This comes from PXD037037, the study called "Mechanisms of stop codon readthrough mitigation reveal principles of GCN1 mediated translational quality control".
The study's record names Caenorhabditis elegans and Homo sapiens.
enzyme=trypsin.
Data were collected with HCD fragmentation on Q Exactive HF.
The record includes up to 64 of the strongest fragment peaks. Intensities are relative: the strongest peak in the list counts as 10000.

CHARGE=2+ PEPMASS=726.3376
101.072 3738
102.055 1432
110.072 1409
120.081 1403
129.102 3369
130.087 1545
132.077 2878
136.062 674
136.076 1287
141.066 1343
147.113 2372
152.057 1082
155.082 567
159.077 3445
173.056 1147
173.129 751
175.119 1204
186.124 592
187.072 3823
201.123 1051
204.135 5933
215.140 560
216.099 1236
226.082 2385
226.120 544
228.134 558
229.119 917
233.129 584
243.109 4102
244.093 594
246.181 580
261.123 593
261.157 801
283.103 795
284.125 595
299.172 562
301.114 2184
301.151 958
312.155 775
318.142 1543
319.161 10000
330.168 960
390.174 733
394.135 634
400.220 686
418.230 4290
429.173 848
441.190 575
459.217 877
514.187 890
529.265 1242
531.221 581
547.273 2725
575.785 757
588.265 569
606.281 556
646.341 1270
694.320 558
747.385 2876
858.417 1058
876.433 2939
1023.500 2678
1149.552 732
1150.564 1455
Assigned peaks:
y1+	147.113
y2+	204.135
y3+	319.161
y4+	418.230
y5+	547.273
y6+	646.341
y7+	747.385
y8+	876.433
y9+	1023.500
b2+	187.072
b3+	301.114
b4+	429.173
y1-H2O+	129.102
y1-NH3+	130.087
y2-H2O+	186.124
y3-H2O+	301.151
y4-H2O+	400.220
y5-H2O+	529.265
y8-H2O+	858.417
b3-H2O+	283.103
a2+	159.077
internal-DG	173.056
internal-TV-CO	173.129
internal-TV	201.123
internal-EN-CO	216.099
internal-EN-H2O	226.082
internal-VE	229.119
internal-NQ	243.109
internal-EN	244.093
internal-ETV-H2O	312.155
internal-ETV	330.168
immonium Q	101.072
immonium E	102.055
immonium F	120.081
Leading candidate: GENQFETVEVDGK, probability 99%
Elemental formula: C61H94N16O25; Calculated mass: 1450.6576 Da; Precursor error: +2.1 ppm; Explained intensity: 74%; Bonds covered: 11 of 12; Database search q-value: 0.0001; Taxon: Caenorhabditis elegans; Precursor neutral mass: 1450.661 Da